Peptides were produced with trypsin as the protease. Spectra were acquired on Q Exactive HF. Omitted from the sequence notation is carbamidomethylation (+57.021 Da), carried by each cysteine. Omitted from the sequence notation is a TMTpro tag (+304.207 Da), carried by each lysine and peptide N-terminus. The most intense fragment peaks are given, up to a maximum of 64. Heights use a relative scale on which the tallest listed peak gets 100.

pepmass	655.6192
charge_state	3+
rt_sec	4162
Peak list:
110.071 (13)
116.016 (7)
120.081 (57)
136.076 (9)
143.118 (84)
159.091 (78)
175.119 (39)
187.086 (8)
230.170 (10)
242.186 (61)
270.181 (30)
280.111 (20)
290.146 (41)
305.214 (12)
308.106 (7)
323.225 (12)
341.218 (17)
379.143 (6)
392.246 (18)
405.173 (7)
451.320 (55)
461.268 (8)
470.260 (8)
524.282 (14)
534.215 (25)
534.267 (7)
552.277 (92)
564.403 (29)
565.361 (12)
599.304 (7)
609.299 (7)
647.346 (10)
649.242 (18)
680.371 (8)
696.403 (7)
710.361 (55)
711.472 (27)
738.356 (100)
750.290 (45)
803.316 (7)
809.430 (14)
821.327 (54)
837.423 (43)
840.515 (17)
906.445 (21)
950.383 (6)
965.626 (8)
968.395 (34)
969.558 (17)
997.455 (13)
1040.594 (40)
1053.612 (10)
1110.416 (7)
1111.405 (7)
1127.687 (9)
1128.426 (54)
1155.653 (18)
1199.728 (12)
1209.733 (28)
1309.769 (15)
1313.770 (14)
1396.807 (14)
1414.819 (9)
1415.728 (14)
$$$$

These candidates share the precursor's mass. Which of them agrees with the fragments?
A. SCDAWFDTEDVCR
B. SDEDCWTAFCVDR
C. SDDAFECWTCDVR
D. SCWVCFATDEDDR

Result: D, SCWVCFATDEDDR. The number of matched b and y ions is 4 for A, 3 for B, 2 for C and 14 for D.

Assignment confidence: 0.99
Labelled peaks: 175.119 -> y(1), 290.146 -> y(2), 405.173 -> y(3), 534.215 -> y(4), 649.242 -> y(5), 750.290 -> y(6), 821.327 -> y(7), 968.395 -> y(8), 1128.426 -> y(9), 392.246 -> b(1), 552.277 -> b(2), 738.356 -> b(3), 837.423 -> b(4), 997.455 -> b(5), 803.316 -> y(7)-H2O, 950.383 -> y(8)-H2O, 1110.416 -> y(9)-H2O, 1111.405 -> y(9)-NH3, 534.267 -> b(2)-H2O, 524.282 -> a(2), 710.361 -> a(3), 809.430 -> a(4), 280.111 -> internal CF-CO, 308.106 -> internal CF, 379.143 -> internal CFA, 120.081 -> imm F, 159.091 -> imm W, 305.214 -> cleaved tag